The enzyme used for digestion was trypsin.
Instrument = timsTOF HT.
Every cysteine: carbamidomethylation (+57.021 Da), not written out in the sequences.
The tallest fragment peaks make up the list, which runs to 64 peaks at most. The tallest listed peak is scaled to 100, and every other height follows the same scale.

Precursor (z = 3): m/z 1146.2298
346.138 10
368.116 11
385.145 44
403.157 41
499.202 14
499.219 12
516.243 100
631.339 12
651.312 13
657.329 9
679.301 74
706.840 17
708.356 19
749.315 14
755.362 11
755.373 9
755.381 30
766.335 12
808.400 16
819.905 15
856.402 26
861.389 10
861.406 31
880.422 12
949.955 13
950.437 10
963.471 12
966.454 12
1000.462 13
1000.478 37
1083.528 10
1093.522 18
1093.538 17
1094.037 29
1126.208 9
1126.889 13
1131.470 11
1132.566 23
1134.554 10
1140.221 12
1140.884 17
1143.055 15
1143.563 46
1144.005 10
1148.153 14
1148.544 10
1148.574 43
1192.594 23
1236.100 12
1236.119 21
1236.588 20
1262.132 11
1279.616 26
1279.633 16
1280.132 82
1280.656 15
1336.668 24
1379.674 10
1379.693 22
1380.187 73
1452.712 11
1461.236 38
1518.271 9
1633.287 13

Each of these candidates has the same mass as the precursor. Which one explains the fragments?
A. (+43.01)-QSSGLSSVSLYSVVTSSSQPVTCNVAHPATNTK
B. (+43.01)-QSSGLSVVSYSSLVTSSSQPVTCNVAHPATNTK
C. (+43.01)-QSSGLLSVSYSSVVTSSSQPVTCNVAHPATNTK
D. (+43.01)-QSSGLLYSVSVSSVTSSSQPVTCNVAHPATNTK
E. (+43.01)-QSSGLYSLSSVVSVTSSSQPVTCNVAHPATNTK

The answer is E. Counting the matched b and y ions gives 12 for A, 11 for B, 12 for C, 13 for D and 20 for E.

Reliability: 90%
Fragment annotation: b5 516.24; b6 679.30; b4-H2O 385.15; b4 403.16; y28^2+ 1461.24; y19^2+ 1000.48; b8-H2O 861.41; y14^2+ 755.38; y23^2+ 1192.59; y27^2+ 1379.69; y24^2+ 1236.12; y21^2+ 1093.52; y13^2+ 706.84; y25^2+ 1279.63; y22^2+ 1143.06; b7-NH3 749.32; a6 651.31; y32^2+ 1633.29; y18^2+ 949.96; y6 631.34; b7 766.34; p-H2O^3+ 1140.22; b5-NH3 499.22; b9 966.45; y28-NH3^2+ 1452.71; b11-H2O 1134.55; b3 346.14; y12^2+ 657.33